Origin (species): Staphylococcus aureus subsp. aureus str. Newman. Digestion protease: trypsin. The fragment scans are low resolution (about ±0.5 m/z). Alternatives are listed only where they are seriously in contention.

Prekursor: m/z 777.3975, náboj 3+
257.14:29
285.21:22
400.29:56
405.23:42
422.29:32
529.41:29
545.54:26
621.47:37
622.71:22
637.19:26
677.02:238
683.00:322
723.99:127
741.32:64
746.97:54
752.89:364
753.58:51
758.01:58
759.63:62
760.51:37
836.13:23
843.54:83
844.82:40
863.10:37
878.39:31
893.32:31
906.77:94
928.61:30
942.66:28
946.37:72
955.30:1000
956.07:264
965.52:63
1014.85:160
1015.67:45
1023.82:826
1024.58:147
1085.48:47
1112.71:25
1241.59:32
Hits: {"[Carbamidomethyl]-NIHPTYSLEEFVNSLEKPR": "60%"}
Observed mass: 2329.171 Da
Peak labels: y3 = 400.29 | y4 = 529.41 | y7 = 843.54 | y8 = 942.66 | y9++ = 545.54 | y15++ = 906.77 | y16++ = 955.30 | y16+++ = 637.19 | y17++ = 1023.82 | y17+++ = 683.00 | b2 = 285.21 | b9 = 1112.71 | b10 = 1241.59 | b10++ = 621.47 | b14++ = 844.82 | b3-NH3 = 405.23 | b8-H2O = 965.52 | a2 = 257.14 | y17-H2O+++ or y17-NH3+++ = 677.02 | y17-H2O++ or y17-NH3++ = 1014.85